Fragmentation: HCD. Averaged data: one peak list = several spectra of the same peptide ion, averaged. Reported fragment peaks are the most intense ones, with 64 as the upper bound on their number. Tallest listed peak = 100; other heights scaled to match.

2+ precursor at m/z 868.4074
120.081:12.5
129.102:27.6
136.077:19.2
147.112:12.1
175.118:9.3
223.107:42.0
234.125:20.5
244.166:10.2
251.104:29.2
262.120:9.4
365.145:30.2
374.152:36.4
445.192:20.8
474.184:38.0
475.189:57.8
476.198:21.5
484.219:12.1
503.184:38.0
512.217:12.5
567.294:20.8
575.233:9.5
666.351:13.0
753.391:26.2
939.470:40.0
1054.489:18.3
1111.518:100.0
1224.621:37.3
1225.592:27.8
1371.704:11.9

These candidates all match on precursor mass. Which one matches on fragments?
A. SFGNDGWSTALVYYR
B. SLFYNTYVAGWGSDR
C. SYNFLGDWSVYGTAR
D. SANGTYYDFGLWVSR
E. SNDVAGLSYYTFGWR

Final answer: C, SYNFLGDWSVYGTAR. Tally of matched b and y ions: 1 for A, 3 for B, 12 for C, 1 for D and 2 for E.

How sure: 99%
Peak assignments: 120.08 imm. F, 136.08 imm. Y, 175.12 y1, 223.11 a2, 234.13 internal NF-28, 251.10 b2, 262.12 internal NF, 365.15 b3, 484.22 a4, 512.22 b4, 567.29 y5, 666.35 y6, 753.39 y7, 939.47 y8, 1054.49 y9, 1111.52 y10, 1224.62 y11, 1371.70 y12